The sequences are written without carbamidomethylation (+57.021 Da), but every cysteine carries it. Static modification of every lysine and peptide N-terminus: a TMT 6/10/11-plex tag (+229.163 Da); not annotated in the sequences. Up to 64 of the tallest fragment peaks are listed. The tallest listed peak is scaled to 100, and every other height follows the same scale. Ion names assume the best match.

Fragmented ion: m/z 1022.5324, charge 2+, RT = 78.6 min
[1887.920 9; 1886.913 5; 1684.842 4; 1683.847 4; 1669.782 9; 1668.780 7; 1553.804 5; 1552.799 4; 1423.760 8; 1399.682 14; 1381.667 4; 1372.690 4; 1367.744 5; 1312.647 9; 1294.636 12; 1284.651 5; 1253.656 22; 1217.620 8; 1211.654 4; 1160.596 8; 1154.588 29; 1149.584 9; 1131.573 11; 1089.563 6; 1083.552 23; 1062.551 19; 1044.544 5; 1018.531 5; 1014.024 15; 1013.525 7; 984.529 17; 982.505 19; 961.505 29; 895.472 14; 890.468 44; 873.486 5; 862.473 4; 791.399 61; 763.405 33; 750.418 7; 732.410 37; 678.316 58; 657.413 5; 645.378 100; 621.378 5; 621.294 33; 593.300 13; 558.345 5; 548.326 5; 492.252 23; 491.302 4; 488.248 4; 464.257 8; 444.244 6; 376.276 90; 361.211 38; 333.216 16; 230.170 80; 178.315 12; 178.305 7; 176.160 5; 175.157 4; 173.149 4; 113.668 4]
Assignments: y1 376.276 | y2 491.302 | y3 548.326 | y4 645.378 | y5 732.410 | y6 895.472 | y7 982.505 | y8 1083.552 | y9 1154.588 | y10 1253.656 | y12 1423.760 | y13 1552.799 | y14 1683.847 | b1 361.211 | b2 492.252 | b3 621.294 | b4 678.316 | b5 791.399 | b6 890.468 | b7 961.505 | b8 1062.551 | b9 1149.584 | b10 1312.647 | b11 1399.682 | b14 1668.780 | b8-H2O 1044.544 | b9-H2O 1131.573 | b10-H2O 1294.636 | b11-H2O 1381.667 | a1 333.216 | a2 464.257 | a3 593.300 | a5 763.405 | a6 862.473 | a10 1284.651 | parent-H2O(2+) 1013.525 | parent-NH3(2+) 1014.024 | cleaved tag 230.170 | y13 iso1 1553.804 | b14 iso1 1669.782 | y14 iso1 1684.842
Possible identities: {"MMEGIVATSYSPGDK": "99%"}
PTMs: only the fixed ones; Monoisotopic mass: 2043.0422 Da; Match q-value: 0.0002

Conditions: The sample under study is from Arabidopsis thaliana. Seedlings lysed in urea/SDS buffer, FASP digestion, TMT6 labelling, offline pre-fractionation on Ultimate 3000, nano-LC-MS/MS on Orbitrap Fusion Lumos with EASY-nLC; Proteome Discoverer 2.1 and Scaffold Q+. Experimental condition: strain: Col-4; material: seedlings; genotype: wild type; medium: half-strength Murashige and Skoog, 1% sucrose, agar; fraction: 5. Enzymatic digestion was performed using trypsin. Note that the data were acquired on Orbitrap Fusion Lumos with HCD fragmentation.